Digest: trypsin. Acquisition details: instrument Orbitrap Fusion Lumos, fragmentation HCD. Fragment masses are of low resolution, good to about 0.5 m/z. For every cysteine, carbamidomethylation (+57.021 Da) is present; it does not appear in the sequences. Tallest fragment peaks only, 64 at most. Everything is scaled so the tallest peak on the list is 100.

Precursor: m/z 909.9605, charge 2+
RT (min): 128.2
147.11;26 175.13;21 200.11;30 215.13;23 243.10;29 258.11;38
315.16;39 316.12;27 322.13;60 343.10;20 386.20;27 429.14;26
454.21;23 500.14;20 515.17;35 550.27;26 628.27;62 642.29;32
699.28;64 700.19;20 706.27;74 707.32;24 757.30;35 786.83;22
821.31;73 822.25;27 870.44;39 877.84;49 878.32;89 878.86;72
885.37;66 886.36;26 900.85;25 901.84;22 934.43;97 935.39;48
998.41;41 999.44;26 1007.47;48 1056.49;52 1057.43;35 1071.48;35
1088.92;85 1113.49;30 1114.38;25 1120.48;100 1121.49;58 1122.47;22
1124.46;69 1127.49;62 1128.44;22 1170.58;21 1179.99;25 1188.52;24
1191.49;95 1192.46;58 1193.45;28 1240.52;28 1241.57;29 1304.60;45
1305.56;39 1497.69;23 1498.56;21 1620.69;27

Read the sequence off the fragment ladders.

The precursor, m/z 909.9605 with charge state 2+, has neutral mass 1817.906 Da.

Series: y; read from: C-terminus; start: water plus a proton (19.018):
y1 175.13: +156.11 = R
y2 322.13: +147.00 = a mass that would fit F, or M(+15.99)
y4 550.27: +228.14 = a gap (could be D + L/I, or E + V, or M + P, or N + N, in either order)
y ion 706.27: +156.00 = a gap (could be R, or G + V, in either order)
y ion 821.31: +115.04 = D
y ion 934.43: +113.12 = L/I
y ion 1120.48: +186.05 = W
y ion 1191.49: +71.01 = A
y ion 1304.60: +113.11 = L/I
What remains between the final y ion and the whole peptide (MH+)? 514.31 = a gap, not read here

For the b series, read from the N-terminus and start from a proton (1.007):
b2 200.11: +199.10 = a gap (could be A + K/Q, in either order)
b3 315.16: +115.05 = D
b4 386.20: +71.04 = A
b5 515.17: +128.97 = E
b6 628.27: +113.10 = L/I
b7 699.28: +71.01 = A
b8 885.37: +186.09 = W
b9 998.41: +113.04 = L/I
b10 1113.49: +115.08 = D
b11 1170.58: +57.09 = G
b ion 1497.69: +327.11 = a gap, not read here
MH+ - H2O - last b ion: 303.21 = a gap (could be F + R, or M(+15.99) + R, in either order)

b 1170.58 plus y 550.27 differs from the neutral mass plus two protons by 99.07 = V

The steps fix (199.10 Da)DAELAWLDGV(228.14 Da)(147.00 Da)R, where a mass stands for residues that they leave open. I and L are not distinguished.

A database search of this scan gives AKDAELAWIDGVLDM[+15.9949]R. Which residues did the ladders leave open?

AK accounts for the 199.10 gap (calc. 199.132).
LD accounts for the 228.14 gap (calc. 228.111).
M[+15.9949] accounts for the 147.00 gap (calc. 147.035).
Calculated mass 1817.898 Da; observed 1817.906 Da.

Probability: 99%
Interpreted peaks: 175.13 -> y1, 322.13 -> y2, 550.27 -> y4, 706.27 -> y6, 821.31 -> y7, 934.43 -> y8, 1120.48 -> y9, 1191.49 -> y10, 1304.60 -> y11, 200.11 -> b2, 315.16 -> b3, 386.20 -> b4, 515.17 -> b5, 628.27 -> b6, 699.28 -> b7, 885.37 -> b8, 998.41 -> b9, 1113.49 -> b10, 1170.58 -> b11, 1497.69 -> b14, 1241.57 -> a12, 900.85 -> parent-H2O^2, 700.19 -> b7 13C, 707.32 -> y6 13C, 822.25 -> y7 13C, 886.36 -> b8 13C, 935.39 -> y8 13C, 999.44 -> b9 13C, 1114.38 -> b10 13C, 1121.49 -> y9 13C, 1192.46 -> y10 13C, 1305.56 -> y11 13C, 1498.56 -> b14 13C